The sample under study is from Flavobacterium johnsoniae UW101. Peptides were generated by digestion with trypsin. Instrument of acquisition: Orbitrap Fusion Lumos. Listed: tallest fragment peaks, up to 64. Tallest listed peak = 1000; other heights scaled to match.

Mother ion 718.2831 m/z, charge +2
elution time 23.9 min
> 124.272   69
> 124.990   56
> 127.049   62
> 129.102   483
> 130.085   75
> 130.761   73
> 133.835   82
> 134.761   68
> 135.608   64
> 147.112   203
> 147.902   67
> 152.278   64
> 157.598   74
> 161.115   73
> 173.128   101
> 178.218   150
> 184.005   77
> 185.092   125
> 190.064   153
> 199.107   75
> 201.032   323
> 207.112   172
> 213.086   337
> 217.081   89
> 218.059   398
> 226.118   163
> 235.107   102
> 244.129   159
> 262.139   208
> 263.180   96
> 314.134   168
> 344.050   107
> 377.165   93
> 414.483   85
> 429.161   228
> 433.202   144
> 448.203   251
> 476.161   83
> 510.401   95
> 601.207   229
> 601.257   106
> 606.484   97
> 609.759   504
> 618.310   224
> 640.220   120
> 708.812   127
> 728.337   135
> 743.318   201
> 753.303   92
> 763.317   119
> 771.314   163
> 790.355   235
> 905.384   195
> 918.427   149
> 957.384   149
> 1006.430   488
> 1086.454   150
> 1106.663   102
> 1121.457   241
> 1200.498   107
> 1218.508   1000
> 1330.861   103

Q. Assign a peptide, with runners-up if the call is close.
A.
1. GC[Carbamidomethyl]PDTDGDGIADKD (0.99)

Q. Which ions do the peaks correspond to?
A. 262.139 y2+, 377.165 y3+, 448.203 y4+, 618.310 y6+, 790.355 y8+, 905.384 y9+, 1006.430 y10+, 1121.457 y11+, 1218.508 y12+, 609.759 y12++, 218.059 b2+, 244.129 y2-H2O+, 1200.498 y12-H2O+, 190.064 a2+, 185.092 int(PD-CO), 213.086 int(PD), 217.081 int(DT), 314.134 int(PDT), 429.161 int(PDTD), 601.207 int(PDTDGD)

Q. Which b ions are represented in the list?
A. b2.

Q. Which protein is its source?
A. OmpA/MotB domain protein (Fjoh_0697, A5FM39), residues 298 to 311.